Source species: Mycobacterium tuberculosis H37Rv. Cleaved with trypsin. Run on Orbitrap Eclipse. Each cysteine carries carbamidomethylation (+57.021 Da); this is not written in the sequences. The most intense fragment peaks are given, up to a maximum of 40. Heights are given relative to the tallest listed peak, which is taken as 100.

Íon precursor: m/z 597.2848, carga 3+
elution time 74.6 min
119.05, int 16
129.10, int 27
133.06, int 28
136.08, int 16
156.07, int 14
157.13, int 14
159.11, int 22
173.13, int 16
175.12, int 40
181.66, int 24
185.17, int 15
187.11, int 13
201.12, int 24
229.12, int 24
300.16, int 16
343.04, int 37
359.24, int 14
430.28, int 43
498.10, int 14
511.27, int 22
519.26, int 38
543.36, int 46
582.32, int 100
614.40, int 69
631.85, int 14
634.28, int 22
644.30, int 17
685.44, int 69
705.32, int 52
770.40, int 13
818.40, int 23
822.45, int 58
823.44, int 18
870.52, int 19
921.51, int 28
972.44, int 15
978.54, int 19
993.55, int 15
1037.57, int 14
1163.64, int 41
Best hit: LQAMAEEQALADASADR
ID confidence: 90%
Next best: n/a
Molecular formula: C72H120N22O29S; Mass error: +0.7 ppm; Bond coverage: 6 of 16; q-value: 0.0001; Neutral mass: 1788.833 Da; Order not shown by the fragments: L1-E6, E7-A9, A13-D16
Fragment assignments:
y1 175.12
y5 519.26
y6 634.28
b6 644.30
y7 705.32
y8 818.40
b9 972.44
Further peaks fit a co-eluting peptide: VLIHSGTGGVGQAAIAIAR (3+, m/z 597.68): y3 359.24, y4 430.28, y5 543.36, y6 614.40, y7 685.44, b10 921.51, b11 978.54